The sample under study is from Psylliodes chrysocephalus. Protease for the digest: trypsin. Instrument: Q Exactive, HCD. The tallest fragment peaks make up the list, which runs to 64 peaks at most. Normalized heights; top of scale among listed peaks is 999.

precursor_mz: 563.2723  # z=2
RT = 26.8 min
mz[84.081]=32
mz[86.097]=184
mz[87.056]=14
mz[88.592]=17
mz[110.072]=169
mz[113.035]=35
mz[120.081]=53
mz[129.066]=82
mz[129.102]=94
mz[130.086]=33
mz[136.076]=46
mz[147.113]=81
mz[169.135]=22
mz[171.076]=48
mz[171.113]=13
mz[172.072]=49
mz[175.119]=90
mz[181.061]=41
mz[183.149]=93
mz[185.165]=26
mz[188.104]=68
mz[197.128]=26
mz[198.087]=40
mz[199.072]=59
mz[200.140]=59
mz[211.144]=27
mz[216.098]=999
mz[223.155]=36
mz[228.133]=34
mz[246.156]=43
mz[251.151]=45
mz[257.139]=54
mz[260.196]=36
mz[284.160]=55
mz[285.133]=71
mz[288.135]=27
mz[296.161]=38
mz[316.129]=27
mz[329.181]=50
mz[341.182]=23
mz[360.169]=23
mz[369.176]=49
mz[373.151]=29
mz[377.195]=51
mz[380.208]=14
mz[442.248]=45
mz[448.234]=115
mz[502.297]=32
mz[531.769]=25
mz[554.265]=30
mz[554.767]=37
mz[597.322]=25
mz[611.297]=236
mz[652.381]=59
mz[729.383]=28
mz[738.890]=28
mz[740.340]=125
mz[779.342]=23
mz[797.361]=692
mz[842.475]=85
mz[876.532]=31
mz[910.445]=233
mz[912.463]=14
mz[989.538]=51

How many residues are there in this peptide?
The peptide is 10 residues long.

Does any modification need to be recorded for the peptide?
Modifications to report: none.

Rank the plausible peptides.
#1 TNIGEYAMAR, 0.99

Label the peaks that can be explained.
b2 = 216.098, y7 = 797.361, y5 = 611.297, y8 = 910.445, immonium L/I = 86.097, y6 = 740.340, y4 = 448.234, y1 = 175.119, a2 = 188.104, b2-NH3 = 199.072, internal-NI-CO = 200.140, y3 = 377.195, b3 = 329.181, b4-NH3 = 369.176, immonium Y = 136.076, y2 = 246.156, b2-H2O = 198.087, p-H2O++ M+1 = 554.767, internal-NI = 228.133, p-H2O++ = 554.265, y3-NH3 = 360.169, immonium N = 87.056, internal-IG = 171.113

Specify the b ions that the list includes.
b2 and b3.